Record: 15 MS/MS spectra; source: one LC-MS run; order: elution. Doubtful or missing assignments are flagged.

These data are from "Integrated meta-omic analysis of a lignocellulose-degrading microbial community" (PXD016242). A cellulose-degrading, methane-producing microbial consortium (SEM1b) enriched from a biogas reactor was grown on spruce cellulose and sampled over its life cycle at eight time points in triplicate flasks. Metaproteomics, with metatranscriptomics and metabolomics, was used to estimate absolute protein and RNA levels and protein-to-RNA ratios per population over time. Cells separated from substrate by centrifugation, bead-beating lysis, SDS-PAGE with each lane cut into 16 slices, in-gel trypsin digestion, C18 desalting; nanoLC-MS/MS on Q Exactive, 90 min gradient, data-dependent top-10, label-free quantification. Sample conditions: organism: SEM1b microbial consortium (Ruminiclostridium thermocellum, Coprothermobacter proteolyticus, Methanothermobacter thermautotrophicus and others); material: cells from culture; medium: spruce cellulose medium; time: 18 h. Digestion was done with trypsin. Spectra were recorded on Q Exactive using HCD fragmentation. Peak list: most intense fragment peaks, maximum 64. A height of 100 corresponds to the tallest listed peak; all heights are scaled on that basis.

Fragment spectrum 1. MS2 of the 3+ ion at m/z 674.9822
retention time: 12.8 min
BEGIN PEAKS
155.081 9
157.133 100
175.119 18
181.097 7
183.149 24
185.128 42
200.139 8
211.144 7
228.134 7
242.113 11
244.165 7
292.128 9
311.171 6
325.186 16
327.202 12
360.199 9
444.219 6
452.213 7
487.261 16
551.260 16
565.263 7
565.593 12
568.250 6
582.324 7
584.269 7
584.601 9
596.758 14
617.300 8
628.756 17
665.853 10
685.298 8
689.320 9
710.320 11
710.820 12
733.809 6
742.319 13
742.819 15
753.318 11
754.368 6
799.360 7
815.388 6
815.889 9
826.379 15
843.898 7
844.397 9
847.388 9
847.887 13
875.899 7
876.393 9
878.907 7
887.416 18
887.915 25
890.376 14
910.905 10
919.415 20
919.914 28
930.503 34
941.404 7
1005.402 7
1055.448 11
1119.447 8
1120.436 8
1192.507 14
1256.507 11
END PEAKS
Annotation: 155.08 (int GP) | 157.13 (a2) | 175.12 (y1) | 183.15 (int PI-CO) | 185.13 (b2) | 211.14 (int PI) | 242.11 (int SGP) | 244.17 (a3) | 311.17 (b4-H2O) | 487.26 (y5-CH4SO) | 551.26 (y5) | 596.76 (y11-CH4SO^2+) | 628.76 (y11^2+) | 685.30 (y12^2+) | 689.32 (y7-CH4SO) | 733.81 (y13-H2O^2+) | 742.82 (y13^2+) | 753.32 (y7) | 799.36 (y14^2+) | 826.38 (y8-CH4SO) | 844.40 (y16-CH4SO^2+) | 847.89 (y15^2+) | 876.39 (y16^2+) | 890.38 (y8) | 910.91 (y17-H2O^2+) | 919.91 (y17^2+) | 941.40 (y9-CH4SO) | 1005.40 (y9) | 1055.45 (y10-CH4SO) | 1119.45 (y10) | 1192.51 (y11-CH4SO) | 1256.51 (y11)
Match: ALSGPIN[+0.9840]IHNDHSDTM[+15.9949]GAR (80%) or ALSGPINIHNDHSDTM[+15.9949]GAR as its M+1 isotope (10%)
Measured neutral mass: 2021.925 Da

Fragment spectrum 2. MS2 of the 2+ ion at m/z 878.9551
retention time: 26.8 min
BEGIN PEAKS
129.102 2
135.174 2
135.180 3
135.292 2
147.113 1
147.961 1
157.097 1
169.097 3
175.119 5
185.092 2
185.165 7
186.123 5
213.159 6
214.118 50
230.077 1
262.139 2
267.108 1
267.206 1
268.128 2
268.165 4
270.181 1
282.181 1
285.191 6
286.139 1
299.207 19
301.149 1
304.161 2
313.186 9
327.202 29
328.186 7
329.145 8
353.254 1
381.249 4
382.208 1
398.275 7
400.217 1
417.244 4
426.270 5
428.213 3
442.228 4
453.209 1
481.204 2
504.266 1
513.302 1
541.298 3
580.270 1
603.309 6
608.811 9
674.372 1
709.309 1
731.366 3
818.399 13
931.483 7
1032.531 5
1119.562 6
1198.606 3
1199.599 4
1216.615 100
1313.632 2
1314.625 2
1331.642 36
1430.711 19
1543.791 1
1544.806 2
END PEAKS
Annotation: 129.10 (y1-H2O) | 147.11 (y1) | 262.14 (y2) | 453.21 (a4) | 481.20 (b4) | 504.27 (y4) | 580.27 (b5) | 674.37 (y6) | 709.31 (b6)
Match: VDEHVELM[+15.9949]IGLIEDK as its M+1 isotope (60%)
Measured neutral mass: 1755.896 Da (M+1 peak)

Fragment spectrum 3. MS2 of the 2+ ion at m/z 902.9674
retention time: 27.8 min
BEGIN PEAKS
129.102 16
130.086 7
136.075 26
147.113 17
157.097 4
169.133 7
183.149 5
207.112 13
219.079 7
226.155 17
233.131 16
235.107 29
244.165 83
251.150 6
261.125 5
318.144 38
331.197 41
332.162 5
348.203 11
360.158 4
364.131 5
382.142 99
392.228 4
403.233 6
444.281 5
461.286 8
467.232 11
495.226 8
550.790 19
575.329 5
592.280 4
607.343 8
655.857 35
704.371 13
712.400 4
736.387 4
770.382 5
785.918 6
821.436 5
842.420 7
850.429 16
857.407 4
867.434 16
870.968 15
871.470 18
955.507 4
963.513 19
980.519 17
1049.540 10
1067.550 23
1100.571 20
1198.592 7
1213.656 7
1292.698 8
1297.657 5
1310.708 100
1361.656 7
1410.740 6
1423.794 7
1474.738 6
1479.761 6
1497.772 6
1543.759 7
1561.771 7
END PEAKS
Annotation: 129.10 (y1-H2O) | 130.09 (y1-NH3) | 136.08 (Imm-Y) | 147.11 (y1) | 207.11 (a2) | 219.08 (int AM[+15.9949]) | 226.16 (y2-H2O) | 233.13 (int M[+15.9949]L-CO) | 235.11 (b2) | 244.17 (y2) | 251.15 (int LH) | 261.13 (int M[+15.9949]L) | 318.14 (b3-CH4SO) | 331.20 (y3) | 332.16 (int AM[+15.9949]L) | 348.20 (int PLH) | 364.13 (b3-H2O) | 382.14 (b3) | 444.28 (y4) | 461.29 (int LPLH) | 467.23 (a4) | 495.23 (b4) | 550.79 (y9^2+) | 575.33 (int PLHLN) | 592.28 (b5) | 607.34 (y5) | 655.86 (y11^2+) | 704.37 (int PLHLNE) | 712.40 (y12^2+) | 736.39 (y6) | 785.92 (y13^2+) | 821.44 (y14^2+) | 842.42 (b7) | 850.43 (y7) | 870.97 (parent-CH4SO^2+) | 871.47 (parent-CH4SO^2+ M+1) | 955.51 (b8) | 963.51 (y8) | 1100.57 (y9) | 1198.59 (b10) | 1213.66 (y10) | 1292.70 (y11-H2O) | 1297.66 (b11-CH4SO) | 1310.71 (y11) | 1361.66 (b11) | 1410.74 (b12-CH4SO) | 1423.79 (y12) | 1474.74 (b12) | 1497.77 (b13-CH4SO) | 1543.76 (b13-H2O) | 1561.77 (b13)
Match: YAM[+15.9949]LPLHLNEYLSPK (75%)
Measured neutral mass: 1803.920 Da

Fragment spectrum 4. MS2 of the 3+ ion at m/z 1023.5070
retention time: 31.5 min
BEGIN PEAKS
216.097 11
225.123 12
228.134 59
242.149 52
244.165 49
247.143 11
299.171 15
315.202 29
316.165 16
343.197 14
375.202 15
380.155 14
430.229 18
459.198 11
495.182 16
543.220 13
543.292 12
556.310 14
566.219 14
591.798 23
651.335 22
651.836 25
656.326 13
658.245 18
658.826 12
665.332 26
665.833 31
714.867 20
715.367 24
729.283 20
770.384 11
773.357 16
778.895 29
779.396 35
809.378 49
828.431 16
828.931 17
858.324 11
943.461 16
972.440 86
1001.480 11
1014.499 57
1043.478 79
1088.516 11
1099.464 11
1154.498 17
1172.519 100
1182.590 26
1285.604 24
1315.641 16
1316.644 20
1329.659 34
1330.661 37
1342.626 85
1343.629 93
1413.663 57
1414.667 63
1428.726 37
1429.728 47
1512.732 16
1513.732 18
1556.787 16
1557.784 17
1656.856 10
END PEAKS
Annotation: 216.10 (int TN) | 225.12 (b2-NH3) | 228.13 (int VQ) | 242.15 (b2) | 244.17 (y2) | 247.14 (int FV) | 299.17 (int QVA) | 315.20 (y3) | 316.17 (int PAF) | 343.20 (b3) | 375.20 (int FVQ) | 380.16 (int N[-17.0265]GPQ) | 430.23 (y4) | 459.20 (int YSHA) | 543.29 (int PAFVQ) | 556.31 (b5) | 591.80 (b11^2+) | 656.33 (b12-H2O^2+) | 665.33 (b12^2+) | 665.83 (b12^2+ M+1) | 714.87 (b13^2+) | 715.37 (b13^2+ M+1) | 770.38 (b14-NH3^2+) | 778.90 (b14^2+) | 779.40 (b14^2+ M+1) | 809.38 (y8) | 828.43 (b15^2+) | 828.93 (b15^2+ M+1) | 943.46 (b8) | 972.44 (y9) | 1014.50 (b9) | 1043.48 (y10) | 1172.52 (y11) | 1182.59 (b11) | 1285.60 (y12) | 1329.66 (b12) | 1330.66 (b12 M+1) | 1342.63 (y13) | 1343.63 (y13 M+1) | 1413.66 (y14) | 1414.67 (y14 M+1) | 1428.73 (b13) | 1429.73 (b13 M+1) | 1512.73 (y15) | 1513.73 (y15 M+1) | 1556.79 (b14) | 1557.78 (b14 M+1)
Match: LQTNVYSHAPAFVQVAGIEAYN[-17.0265]GPQDAPK (55%) or LQTNVYSHAPAFVQVAGIEAYNGPQ[-17.0265]DAPK (20%)
Measured neutral mass: 3067.499 Da

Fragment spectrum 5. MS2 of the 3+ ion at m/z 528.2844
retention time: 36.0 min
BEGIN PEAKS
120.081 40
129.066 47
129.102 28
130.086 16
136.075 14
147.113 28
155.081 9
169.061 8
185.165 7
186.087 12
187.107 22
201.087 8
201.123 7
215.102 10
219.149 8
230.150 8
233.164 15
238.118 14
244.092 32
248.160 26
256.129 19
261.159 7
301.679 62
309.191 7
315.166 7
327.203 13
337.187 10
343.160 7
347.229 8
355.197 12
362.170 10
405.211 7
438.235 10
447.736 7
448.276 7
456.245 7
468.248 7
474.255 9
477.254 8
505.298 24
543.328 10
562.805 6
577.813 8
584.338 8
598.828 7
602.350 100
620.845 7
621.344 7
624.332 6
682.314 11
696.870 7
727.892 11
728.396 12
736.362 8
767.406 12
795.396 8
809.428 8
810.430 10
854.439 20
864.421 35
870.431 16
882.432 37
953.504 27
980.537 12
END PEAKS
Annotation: none
Match: no confident match
Measured neutral mass: 1581.831 Da

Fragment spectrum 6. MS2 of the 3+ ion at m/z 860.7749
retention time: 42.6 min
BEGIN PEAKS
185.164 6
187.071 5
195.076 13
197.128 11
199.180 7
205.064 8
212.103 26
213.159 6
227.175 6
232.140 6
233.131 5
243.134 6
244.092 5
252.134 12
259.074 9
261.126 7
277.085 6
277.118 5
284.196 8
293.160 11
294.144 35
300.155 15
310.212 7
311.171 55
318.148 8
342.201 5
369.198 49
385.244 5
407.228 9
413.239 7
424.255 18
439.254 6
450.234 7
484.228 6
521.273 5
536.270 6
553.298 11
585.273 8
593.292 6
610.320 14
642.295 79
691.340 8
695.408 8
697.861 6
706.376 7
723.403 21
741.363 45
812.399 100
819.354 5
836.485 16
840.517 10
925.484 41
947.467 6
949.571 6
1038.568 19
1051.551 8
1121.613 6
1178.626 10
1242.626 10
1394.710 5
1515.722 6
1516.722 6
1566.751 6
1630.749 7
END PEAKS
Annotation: 185.16 (int VL-CO) | 187.07 (int EG) | 195.08 (b2-NH3) | 197.13 (int PV) | 199.18 (int IL-CO) | 205.06 (int GM[+15.9949]) | 212.10 (b2) | 213.16 (int VL) | 227.18 (int IL) | 233.13 (int M[+15.9949]L-CO) | 243.13 (int LE) | 261.13 (int M[+15.9949]L) | 284.20 (int GIL) | 293.16 (b3-H2O) | 294.14 (b3-NH3) | 300.16 (int LEG) | 310.21 (int PVL) | 311.17 (b3) | 318.15 (int GM[+15.9949]L) | 342.20 (int VLE) | 369.20 (y3) | 407.23 (b4-NH3) | 413.24 (int LEGI) | 424.26 (b4) | 439.25 (int PVLE) | 484.23 (y4) | 536.27 (b5-NH3) | 553.30 (b5) | 585.27 (y5) | 593.29 (b6-NH3) | 610.32 (b6) | 642.30 (y6) | 695.41 (a7) | 706.38 (b7-NH3) | 723.40 (b7) | 741.36 (y7) | 812.40 (y8) | 836.49 (b8) | 925.48 (y9) | 949.57 (b9) | 1038.57 (y10) | 1121.61 (b11) | 1178.63 (y12-CH4SO) | 1242.63 (y12) | 1394.71 (b14) | 1515.72 (y15) | 1516.72 (y15 M+1) | 1566.75 (y16-CH4SO) | 1630.75 (y16)
Match: NPVLEGILLDGSEGM[+15.9949]LIAVGTDGHR as its M+1 isotope (99%)
Elemental formula: C110H183N31O38S; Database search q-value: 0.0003; Measured neutral mass: 2579.303 Da (M+1 peak)

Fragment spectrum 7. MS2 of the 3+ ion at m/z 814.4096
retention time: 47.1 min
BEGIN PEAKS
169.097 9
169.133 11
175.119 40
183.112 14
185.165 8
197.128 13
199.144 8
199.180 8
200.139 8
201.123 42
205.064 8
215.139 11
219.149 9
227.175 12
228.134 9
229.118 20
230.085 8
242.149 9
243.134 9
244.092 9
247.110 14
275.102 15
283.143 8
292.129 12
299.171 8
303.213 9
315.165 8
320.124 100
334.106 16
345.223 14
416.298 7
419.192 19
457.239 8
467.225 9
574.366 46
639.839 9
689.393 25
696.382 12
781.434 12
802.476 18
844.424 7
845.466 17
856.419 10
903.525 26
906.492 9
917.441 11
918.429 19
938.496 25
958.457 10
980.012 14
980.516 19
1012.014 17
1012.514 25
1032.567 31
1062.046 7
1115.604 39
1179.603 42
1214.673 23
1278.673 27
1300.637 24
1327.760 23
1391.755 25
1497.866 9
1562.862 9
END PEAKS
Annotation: 175.12 (y1) | 200.14 (y3-NH3^2+) | 242.15 (int AGI) | 244.09 (int GEG) | 292.13 (a3) | 299.17 (int GAGI) | 303.21 (y2) | 320.12 (b3) | 416.30 (y3) | 419.19 (b4) | 574.37 (y5) | 689.39 (y6) | 802.48 (y7) | 903.53 (y8) | 1032.57 (y9) | 1115.60 (y10-CH4SO) | 1179.60 (y10)
Match: DGFVMGEGAGIIIM[+15.9949]ETLDSALKR as its M+2 isotope (90%)
Elemental formula: C105H175N27O35S2; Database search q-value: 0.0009; Measured neutral mass: 2440.207 Da (M+2 peak)

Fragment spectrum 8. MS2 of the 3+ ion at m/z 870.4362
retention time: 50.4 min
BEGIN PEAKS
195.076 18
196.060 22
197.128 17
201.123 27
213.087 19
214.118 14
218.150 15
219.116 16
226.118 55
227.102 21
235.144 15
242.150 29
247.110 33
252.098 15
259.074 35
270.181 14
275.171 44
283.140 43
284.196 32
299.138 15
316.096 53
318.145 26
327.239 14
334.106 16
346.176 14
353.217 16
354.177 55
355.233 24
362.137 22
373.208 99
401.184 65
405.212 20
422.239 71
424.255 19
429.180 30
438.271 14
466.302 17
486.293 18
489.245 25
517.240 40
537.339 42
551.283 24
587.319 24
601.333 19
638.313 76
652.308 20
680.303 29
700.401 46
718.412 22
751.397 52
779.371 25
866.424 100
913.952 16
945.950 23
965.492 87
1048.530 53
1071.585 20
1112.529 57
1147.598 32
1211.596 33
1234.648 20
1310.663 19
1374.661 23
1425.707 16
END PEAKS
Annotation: 197.13 (int VP) | 201.12 (y2-NH3) | 218.15 (y2) | 219.12 (int VM[+15.9949]-CO) | 226.12 (int PQ) | 242.15 (int GLA) | 247.11 (int VM[+15.9949]) | 275.17 (y3) | 283.14 (int PQG) | 284.20 (b3) | 327.24 (a4) | 346.18 (int VM[+15.9949]V) | 354.18 (int PQGA) | 355.23 (b4) | 362.14 (int M[+15.9949]VD) | 405.21 (y4-NH3) | 422.24 (y4) | 517.24 (int PQGAY) | 551.28 (y5) | 601.33 (b6-H2O) | 638.31 (y6) | 680.30 (int PQGAYY) | 700.40 (b7-H2O) | 718.41 (b7) | 751.40 (y7) | 866.42 (y8) | 913.95 (y17-CH4SO^2+) | 945.95 (y17^2+) | 965.49 (y9) | 1048.53 (y10-CH4SO) | 1071.59 (b11) | 1112.53 (y10) | 1147.60 (y11-CH4SO) | 1211.60 (y11) | 1234.65 (b12) | 1310.66 (y12-CH4SO) | 1374.66 (y12)
Match: LGLAYTVPQGAYYVM[+15.9949]VDISEFGAK as its M+1 isotope (99%)
Elemental formula: C121H182N26O36S; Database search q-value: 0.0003; Measured neutral mass: 2608.287 Da (M+1 peak)

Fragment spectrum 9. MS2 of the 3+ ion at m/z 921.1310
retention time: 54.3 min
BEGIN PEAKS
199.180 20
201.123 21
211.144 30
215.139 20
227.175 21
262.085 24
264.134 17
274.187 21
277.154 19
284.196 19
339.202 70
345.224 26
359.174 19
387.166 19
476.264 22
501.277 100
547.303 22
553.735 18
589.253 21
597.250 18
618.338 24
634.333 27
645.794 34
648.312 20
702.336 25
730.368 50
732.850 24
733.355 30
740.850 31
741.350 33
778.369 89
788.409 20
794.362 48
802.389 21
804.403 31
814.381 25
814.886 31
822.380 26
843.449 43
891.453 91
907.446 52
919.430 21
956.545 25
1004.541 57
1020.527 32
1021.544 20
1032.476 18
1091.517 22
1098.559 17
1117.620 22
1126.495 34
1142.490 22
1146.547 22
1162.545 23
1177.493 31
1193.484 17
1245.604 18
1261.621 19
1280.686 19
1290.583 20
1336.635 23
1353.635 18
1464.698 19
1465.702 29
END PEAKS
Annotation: 274.19 (y2) | 284.20 (b3) | 339.20 (int PIQ) | 345.22 (y3) | 476.26 (y4) | 547.30 (y5) | 618.34 (y6) | 740.85 (b13^2+) | 741.35 (b13^2+ M+1) | 778.37 (y7) | 822.38 (b14^2+) | 891.45 (y8) | 1004.54 (y9) | 1117.62 (y10) | 1142.49 (b10) | 1280.69 (y11)
Match: VAIM[+15.9949]TDHPC[+57.0215]TPIQYLILC[+57.0215]AAMAVR as its M+1 isotope (95%)
Elemental formula: C120H198N32O34S4; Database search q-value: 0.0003; Measured neutral mass: 2760.371 Da (M+1 peak)

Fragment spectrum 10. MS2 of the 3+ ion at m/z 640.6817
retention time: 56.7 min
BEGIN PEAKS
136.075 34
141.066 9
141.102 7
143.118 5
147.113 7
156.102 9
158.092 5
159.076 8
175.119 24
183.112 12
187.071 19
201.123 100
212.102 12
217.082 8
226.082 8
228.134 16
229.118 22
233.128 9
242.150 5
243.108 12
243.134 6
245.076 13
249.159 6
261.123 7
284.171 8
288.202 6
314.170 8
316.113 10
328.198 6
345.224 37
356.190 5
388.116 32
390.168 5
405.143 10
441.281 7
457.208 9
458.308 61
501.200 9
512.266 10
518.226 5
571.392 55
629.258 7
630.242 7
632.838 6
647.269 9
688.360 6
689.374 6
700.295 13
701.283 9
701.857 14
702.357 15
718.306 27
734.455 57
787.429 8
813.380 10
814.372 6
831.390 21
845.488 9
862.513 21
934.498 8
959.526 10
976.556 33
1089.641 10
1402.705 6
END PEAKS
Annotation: none
Match: unassigned
Measured neutral mass: 1919.023 Da

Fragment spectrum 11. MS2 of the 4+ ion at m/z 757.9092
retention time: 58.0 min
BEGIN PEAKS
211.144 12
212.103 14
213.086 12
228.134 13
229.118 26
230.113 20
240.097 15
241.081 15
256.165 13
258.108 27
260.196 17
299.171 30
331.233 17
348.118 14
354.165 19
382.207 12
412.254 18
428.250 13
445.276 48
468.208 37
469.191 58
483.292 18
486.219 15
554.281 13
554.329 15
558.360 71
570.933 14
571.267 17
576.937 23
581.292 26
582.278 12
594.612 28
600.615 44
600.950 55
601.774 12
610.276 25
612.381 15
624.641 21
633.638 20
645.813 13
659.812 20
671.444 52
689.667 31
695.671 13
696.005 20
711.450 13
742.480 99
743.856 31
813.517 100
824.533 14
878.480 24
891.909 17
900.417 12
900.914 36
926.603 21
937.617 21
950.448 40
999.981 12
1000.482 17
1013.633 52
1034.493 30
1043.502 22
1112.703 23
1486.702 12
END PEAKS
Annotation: 211.14 (int IP) | 228.13 (int IN) | 229.12 (int LD) | 230.11 (a2) | 240.10 (b2-H2O) | 241.08 (b2-NH3) | 256.17 (int LAA) | 258.11 (b2) | 260.20 (y2) | 299.17 (int INA) | 331.23 (y3) | 354.17 (b3-NH3) | 412.25 (int AIIN) | 428.25 (y4-NH3) | 445.28 (y4) | 468.21 (b4-H2O) | 469.19 (b4-NH3) | 486.22 (b4) | 558.36 (y5) | 581.29 (b5-H2O) | 582.28 (b5-NH3) | 671.44 (y6) | 742.48 (y7) | 813.52 (y8) | 926.60 (y9)
Match: QELDIPVFHDDQ[+0.9840]HGTAVVVLAAIINALK as its M+1 isotope (60%) or QELDIPVFHDDQHGTAVVVLAAIINALK as its M+2 isotope (30%)
Measured neutral mass: 3027.608 Da (M+1 peak)

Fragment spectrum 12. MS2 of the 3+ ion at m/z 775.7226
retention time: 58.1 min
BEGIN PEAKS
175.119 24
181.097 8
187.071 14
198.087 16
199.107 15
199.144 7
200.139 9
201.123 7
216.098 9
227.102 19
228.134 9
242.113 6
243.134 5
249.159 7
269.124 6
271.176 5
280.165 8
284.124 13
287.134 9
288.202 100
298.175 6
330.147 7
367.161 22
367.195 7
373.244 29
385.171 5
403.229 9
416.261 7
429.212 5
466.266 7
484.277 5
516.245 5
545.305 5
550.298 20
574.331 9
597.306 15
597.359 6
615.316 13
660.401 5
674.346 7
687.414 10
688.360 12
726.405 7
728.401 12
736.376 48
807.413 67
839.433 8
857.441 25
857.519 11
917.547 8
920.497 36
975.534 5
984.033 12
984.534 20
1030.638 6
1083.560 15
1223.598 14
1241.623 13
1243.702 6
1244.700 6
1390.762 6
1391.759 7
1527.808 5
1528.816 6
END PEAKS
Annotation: 175.12 (y1) | 181.10 (int PT-H2O) | 187.07 (int EG) | 199.11 (int PT) | 201.12 (int TV) | 227.10 (int EP) | 243.13 (int IE) | 271.18 (y2-NH3) | 280.17 (int PTV-H2O) | 284.12 (int PEG) | 288.20 (y2) | 298.18 (int PTV) | 330.15 (b3) | 385.17 (int PEGT) | 403.23 (y3) | 429.21 (b4) | 484.28 (int PTVSV) | 516.25 (b5) | 550.30 (y4) | 597.31 (b6-H2O) | 597.36 (int PTVSVI) | 615.32 (b6) | 728.40 (b7) | 736.38 (y5) | 807.41 (y6) | 839.43 (b8-H2O) | 857.44 (b8) | 920.50 (y7) | 1223.60 (b12-H2O)
Match: MPTVSVIEPEGTYLAWFDIR as its M+1 isotope (99%)
Elemental formula: C108H162N24O31S; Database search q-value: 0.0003; Measured neutral mass: 2324.146 Da (M+1 peak)

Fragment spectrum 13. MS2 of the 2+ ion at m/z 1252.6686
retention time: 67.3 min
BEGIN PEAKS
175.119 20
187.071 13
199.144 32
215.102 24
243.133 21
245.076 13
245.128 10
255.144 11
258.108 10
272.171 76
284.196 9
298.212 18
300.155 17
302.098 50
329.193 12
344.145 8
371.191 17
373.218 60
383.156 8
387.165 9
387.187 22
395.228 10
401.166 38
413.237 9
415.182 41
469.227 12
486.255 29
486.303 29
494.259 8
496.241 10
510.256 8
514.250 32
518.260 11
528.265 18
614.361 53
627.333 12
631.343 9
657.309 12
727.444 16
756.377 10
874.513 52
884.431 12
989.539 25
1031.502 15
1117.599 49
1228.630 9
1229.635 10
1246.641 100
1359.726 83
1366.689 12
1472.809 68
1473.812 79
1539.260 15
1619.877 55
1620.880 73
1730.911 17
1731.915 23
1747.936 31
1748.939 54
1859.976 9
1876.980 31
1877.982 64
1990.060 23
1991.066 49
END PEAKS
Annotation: 175.12 (y1) | 187.07 (int EG) | 215.10 (b2) | 243.13 (int LE) | 245.08 (int DE) | 255.14 (y2-NH3) | 258.11 (int EQ) | 272.17 (y2) | 284.20 (int GIL) | 300.16 (int EGI) | 302.10 (int DEG) | 344.15 (b3) | 371.19 (int LEQ) | 373.22 (y3) | 383.16 (b4-H2O) | 401.17 (b4) | 413.24 (int EGIL) | 415.18 (int DEGI) | 486.26 (a5) | 486.30 (y4) | 496.24 (b5-H2O) | 514.25 (b5) | 518.26 (int LEQF) | 614.36 (y5) | 627.33 (b6) | 727.44 (y6) | 756.38 (b7) | 874.51 (y7) | 884.43 (b8) | 989.54 (y8) | 1031.50 (b9) | 1117.60 (y9) | 1228.63 (y10-H2O) | 1229.64 (y10-H2O M+1) | 1246.64 (y10) | 1359.73 (y11) | 1472.81 (y12) | 1473.81 (y12 M+1) | 1619.88 (y13) | 1620.88 (y13 M+1) | 1730.91 (y14-NH3) | 1731.92 (y14-NH3 M+1) | 1747.94 (y14) | 1748.94 (y14 M+1) | 1876.98 (y15) | 1877.98 (y15 M+1) | 1990.06 (y16) | 1991.07 (y16 M+1)
Match: VDEGILEQFLIEQDFIQLTPR as its M+1 isotope (90%)
Elemental formula: C114H179N27O36; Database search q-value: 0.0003; Measured neutral mass: 2503.323 Da (M+1 peak)

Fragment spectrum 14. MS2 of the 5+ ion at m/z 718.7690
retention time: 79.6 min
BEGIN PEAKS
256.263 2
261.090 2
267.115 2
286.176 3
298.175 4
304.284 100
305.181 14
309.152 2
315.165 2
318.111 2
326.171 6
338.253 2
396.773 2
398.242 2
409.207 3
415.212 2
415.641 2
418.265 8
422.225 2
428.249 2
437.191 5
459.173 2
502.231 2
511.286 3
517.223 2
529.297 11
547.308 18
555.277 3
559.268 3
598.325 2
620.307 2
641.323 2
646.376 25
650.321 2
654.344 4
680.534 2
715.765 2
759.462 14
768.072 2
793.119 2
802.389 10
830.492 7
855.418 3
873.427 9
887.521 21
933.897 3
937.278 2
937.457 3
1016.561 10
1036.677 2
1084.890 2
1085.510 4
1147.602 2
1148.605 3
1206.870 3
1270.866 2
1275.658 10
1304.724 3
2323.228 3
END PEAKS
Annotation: 261.09 (int ME) | 286.18 (b3) | 305.18 (y3) | 315.17 (int TAAA) | 318.11 (int MEG) | 326.17 (int PDI) | 418.27 (y4) | 428.25 (b5) | 511.29 (b6-H2O) | 529.30 (b6) | 547.31 (y5) | 555.28 (int PDITQ) | 646.38 (y6) | 654.34 (int PDITQV) | 759.46 (y7) | 802.39 (b9) | 830.49 (y8) | 855.42 (b10-H2O) | 873.43 (b10) | 887.52 (y9) | 1016.56 (y10) | 1085.51 (b12) | 1147.60 (y11) | 1148.61 (y11 M+1) | 1275.66 (y13)
Match: ITAAATSGEAPDITQVGSTWTAAIGAMEGALVELTGK as its M+1 isotope (90%)
Elemental formula: C155H254N40O55S; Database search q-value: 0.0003; Measured neutral mass: 3588.809 Da (M+1 peak)

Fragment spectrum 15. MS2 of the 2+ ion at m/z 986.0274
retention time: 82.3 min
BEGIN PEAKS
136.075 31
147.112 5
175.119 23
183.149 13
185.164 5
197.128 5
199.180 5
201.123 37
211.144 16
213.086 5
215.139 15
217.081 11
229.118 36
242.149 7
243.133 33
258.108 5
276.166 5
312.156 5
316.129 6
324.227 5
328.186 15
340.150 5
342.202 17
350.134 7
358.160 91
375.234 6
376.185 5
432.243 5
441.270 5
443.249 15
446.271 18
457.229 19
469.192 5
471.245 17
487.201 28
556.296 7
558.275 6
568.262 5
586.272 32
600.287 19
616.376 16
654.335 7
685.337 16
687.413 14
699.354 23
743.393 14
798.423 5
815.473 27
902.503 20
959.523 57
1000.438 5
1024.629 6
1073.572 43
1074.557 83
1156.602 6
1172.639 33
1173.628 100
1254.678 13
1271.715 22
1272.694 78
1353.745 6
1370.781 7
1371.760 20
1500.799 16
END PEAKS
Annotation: 175.12 (y1) | 201.12 (int VT) | 215.14 (a2) | 229.12 (int DI) | 242.15 (int AGI) | 243.13 (b2) | 276.17 (y2) | 328.19 (int EVV) | 340.15 (b3-H2O) | 342.20 (int IEV) | 358.16 (b3) | 375.23 (y3) | 441.27 (int IEVV) | 443.25 (a4) | 446.27 (y4) | 457.23 (int DIEV) | 471.25 (b4) | 487.20 (int EDIE) | 600.29 (b5) | 616.38 (y6) | 687.41 (y7) | 699.35 (b6) | 798.42 (b7) | 815.47 (y9) | 902.50 (y10) | 959.52 (y11) | 1074.56 (y12) | 1156.60 (y13-NH3) | 1173.63 (y13) | 1254.68 (y14-H2O) | 1272.69 (y14) | 1353.75 (y15-H2O) | 1371.76 (y15) | 1500.80 (y16)
Match: IEDIEVVVN[+0.9840]GSGAAGIAVTR (95%)
Elemental formula: C84H143N23O31; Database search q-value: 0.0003; Measured neutral mass: 1970.040 Da